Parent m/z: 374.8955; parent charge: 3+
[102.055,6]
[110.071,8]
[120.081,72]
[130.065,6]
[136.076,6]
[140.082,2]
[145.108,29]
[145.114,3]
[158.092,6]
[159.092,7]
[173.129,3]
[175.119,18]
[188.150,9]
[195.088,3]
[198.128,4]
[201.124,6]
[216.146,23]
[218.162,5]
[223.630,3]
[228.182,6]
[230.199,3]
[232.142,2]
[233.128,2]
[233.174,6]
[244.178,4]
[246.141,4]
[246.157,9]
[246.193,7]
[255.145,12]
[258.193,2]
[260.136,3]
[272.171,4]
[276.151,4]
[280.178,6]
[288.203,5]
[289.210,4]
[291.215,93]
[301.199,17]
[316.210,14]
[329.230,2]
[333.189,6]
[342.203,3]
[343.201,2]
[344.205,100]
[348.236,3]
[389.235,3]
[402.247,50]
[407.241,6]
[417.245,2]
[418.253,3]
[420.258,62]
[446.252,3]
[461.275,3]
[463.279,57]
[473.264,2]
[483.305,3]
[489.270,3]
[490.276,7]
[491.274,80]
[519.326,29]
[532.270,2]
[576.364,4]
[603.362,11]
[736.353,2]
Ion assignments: 291.215 = y1+; 420.258 = y2+; 519.326 = y3+; 216.146 = b1+; 344.205 = b2+; 491.274 = b3+; 402.247 = y2-H2O+; 473.264 = b3-H2O+; 188.150 = a1+; 316.210 = a2+; 463.279 = a3+; 342.203 = int(LVE); 489.270 = int(FLVE); 102.055 = E immonium; 120.081 = F immonium; 145.108 = tag ion
Peptide candidates:
1. [iTRAQ4plex]-AQFLVEK[iTRAQ4plex], 99%
Modified residues: an iTRAQ 4-plex tag on the N-terminus and an iTRAQ 4-plex tag on K7
Molecular formula: C47[13C]6H87N11[15N]2O13
Monoisotopic mass: 1121.6688 Da
Error: -3.7 ppm
Share of listed intensity explained: 73%
Bonds covered: 6 of 6
Protein's organism: Mus musculus

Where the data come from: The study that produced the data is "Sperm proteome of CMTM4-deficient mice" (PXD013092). In terms of species, the sample is from Mus musculus. Sample details: material: sperm; itraq mix: Cmtm4 knockout and wild type. Digestion: trypsin. Spectrometer: Q Exactive.